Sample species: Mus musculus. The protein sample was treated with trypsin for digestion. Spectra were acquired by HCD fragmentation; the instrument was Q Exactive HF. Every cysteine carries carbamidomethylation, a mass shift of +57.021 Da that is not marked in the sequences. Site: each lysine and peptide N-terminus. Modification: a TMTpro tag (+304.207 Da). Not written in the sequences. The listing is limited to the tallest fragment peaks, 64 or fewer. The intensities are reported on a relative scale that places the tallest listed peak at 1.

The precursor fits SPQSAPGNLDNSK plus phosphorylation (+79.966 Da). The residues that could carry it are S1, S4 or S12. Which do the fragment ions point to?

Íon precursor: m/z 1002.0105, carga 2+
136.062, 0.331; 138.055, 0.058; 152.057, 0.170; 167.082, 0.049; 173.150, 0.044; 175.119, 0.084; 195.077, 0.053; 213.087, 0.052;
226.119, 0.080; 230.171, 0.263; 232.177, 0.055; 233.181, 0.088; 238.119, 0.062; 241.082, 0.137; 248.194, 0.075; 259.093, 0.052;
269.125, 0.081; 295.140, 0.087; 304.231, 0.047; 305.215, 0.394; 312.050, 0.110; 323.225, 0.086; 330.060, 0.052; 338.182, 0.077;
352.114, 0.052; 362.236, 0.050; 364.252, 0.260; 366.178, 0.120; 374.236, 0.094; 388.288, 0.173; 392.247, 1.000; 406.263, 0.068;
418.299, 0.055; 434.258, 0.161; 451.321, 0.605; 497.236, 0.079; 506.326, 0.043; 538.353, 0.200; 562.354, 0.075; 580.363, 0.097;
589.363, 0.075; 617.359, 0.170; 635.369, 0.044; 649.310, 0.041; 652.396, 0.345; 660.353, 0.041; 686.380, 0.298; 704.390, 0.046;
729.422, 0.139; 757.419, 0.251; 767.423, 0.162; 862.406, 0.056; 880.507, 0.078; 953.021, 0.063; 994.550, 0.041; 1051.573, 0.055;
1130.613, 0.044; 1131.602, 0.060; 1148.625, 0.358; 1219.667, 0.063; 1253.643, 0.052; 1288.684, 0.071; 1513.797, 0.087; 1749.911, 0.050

What is seen for b1 at 392.247 and b3 at 617.359 fits S4 and does not fit S1. y2 at 538.353, y3 at 652.396 and y8 at 1148.625: consistent with S4, not with S12. The residue carrying it is S4: SPQS(+79.97)APGNLDNSK.

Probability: 99%
Assignments: 226.119: internal-PQ; 269.125: internal-PGN; 305.215: intact tag; 364.252: a1; 392.247: b1; 451.321: y1; 497.236: internal-PGNLD; 538.353: y2; 589.363: a3; 617.359: b3; 635.369: y3-NH3; 652.396: y3; 686.380: b4-H3PO4; 757.419: b5-H3PO4; 767.423: y4; 880.507: y5; 953.021: precursor-H3PO4++; 994.550: y6; 1051.573: y7; 1130.613: y8-H2O; 1131.602: y8-NH3; 1148.625: y8; 1219.667: y9; 1253.643: b10-H3PO4; 1288.684: y10-H3PO4; 1513.797: y12-H3PO4